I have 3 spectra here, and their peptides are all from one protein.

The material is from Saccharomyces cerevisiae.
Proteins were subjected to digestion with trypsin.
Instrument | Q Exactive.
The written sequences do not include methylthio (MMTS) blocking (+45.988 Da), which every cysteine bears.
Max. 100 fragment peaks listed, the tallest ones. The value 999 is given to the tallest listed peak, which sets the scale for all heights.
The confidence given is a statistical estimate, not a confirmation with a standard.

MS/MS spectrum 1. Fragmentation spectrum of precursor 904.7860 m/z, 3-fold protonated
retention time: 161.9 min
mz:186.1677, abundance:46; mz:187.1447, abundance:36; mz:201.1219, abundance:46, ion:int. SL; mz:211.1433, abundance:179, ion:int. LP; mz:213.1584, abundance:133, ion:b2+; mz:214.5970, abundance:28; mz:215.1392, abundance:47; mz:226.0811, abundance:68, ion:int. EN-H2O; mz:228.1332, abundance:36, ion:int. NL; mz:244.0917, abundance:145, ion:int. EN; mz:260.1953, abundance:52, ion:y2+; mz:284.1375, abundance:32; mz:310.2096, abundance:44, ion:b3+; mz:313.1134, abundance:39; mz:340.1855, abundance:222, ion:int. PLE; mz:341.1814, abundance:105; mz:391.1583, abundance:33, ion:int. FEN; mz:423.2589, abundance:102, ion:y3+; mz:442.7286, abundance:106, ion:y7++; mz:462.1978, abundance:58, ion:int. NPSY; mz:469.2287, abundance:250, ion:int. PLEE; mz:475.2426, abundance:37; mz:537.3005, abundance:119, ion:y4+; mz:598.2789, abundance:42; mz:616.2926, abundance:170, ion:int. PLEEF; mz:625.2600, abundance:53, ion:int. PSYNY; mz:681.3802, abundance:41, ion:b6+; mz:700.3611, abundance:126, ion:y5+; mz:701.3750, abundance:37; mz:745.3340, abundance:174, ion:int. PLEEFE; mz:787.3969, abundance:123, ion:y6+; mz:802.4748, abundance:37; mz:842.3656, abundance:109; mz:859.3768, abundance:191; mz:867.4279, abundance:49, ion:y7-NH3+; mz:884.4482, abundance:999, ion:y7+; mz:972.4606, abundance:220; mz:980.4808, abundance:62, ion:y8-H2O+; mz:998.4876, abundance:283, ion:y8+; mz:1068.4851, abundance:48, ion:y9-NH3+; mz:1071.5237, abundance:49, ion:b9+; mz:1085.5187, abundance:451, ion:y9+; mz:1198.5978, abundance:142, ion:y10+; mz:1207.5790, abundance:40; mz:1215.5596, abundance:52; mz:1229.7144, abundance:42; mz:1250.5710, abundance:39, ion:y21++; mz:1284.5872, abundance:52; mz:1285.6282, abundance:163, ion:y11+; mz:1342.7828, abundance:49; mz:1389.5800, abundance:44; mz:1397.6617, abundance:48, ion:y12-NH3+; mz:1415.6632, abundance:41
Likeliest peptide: VLPLEEFENLNESLSNPSYNYLK
Confidence: firm

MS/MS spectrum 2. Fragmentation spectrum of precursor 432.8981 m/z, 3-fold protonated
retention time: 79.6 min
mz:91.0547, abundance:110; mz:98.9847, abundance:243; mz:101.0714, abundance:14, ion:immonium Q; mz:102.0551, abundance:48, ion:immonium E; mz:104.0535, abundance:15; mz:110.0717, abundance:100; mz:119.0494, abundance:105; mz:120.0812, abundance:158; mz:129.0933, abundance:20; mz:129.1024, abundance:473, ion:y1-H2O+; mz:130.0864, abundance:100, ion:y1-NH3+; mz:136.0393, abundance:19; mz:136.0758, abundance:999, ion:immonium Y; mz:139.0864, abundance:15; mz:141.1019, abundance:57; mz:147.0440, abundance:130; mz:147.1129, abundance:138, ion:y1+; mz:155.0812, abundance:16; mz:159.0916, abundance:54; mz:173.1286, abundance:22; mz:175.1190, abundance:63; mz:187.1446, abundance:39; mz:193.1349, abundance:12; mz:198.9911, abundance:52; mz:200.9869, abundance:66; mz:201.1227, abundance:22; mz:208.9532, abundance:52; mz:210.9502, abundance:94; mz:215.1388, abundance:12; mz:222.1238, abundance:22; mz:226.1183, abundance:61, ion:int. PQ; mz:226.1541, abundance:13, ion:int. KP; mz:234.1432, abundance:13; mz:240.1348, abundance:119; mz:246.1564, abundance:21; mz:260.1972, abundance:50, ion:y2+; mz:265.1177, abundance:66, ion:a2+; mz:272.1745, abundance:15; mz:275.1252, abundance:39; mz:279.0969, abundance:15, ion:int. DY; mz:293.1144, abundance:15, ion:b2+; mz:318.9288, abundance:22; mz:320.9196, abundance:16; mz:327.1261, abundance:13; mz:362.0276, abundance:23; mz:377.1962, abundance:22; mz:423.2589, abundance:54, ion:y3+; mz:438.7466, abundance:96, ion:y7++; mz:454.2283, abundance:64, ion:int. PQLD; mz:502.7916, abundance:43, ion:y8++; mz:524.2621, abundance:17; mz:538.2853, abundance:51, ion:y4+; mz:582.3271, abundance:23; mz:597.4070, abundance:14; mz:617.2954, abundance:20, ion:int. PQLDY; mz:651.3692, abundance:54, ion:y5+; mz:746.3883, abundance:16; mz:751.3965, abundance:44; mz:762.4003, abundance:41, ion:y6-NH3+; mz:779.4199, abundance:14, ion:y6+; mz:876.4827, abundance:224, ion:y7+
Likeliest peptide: YEKPQLDYLK
Confidence: firm

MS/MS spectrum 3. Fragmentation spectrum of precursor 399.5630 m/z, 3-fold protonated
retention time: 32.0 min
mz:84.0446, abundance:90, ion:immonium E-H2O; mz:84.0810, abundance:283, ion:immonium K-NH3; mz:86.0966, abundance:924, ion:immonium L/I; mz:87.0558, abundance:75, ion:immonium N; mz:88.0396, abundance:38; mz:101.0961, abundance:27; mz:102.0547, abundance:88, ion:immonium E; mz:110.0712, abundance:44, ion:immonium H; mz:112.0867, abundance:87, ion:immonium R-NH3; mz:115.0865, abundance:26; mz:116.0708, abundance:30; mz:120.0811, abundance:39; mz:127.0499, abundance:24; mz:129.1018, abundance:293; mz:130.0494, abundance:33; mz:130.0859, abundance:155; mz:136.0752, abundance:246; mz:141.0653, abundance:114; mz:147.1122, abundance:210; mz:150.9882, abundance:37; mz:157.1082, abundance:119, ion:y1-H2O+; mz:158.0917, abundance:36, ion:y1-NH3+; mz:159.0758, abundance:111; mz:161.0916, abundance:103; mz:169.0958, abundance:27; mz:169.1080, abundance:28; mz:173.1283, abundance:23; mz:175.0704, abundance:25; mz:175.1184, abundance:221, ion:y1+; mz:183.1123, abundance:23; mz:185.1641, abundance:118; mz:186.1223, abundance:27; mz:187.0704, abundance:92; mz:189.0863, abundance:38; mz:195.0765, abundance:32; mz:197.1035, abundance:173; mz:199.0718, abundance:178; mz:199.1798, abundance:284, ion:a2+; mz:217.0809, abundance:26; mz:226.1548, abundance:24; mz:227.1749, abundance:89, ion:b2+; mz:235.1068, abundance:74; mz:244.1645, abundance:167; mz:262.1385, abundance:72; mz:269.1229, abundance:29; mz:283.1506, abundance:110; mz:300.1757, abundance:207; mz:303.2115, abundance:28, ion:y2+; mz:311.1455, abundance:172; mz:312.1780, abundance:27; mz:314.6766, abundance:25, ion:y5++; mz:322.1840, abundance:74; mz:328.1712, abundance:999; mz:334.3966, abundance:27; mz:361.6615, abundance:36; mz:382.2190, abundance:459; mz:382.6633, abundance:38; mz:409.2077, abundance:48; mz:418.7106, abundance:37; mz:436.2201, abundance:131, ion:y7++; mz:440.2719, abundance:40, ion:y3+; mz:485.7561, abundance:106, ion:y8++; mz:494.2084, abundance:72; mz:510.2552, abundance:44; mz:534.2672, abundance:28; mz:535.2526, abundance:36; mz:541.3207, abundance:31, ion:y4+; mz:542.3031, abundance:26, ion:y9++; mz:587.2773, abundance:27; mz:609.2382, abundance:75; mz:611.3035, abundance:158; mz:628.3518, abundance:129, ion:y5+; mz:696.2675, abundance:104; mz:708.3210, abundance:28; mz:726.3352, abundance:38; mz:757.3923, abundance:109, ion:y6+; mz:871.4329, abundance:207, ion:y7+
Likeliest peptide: ILVNESTHKR
Confidence: firm

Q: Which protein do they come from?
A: Nuclear migration protein NUM1 (NUM1, Q00402).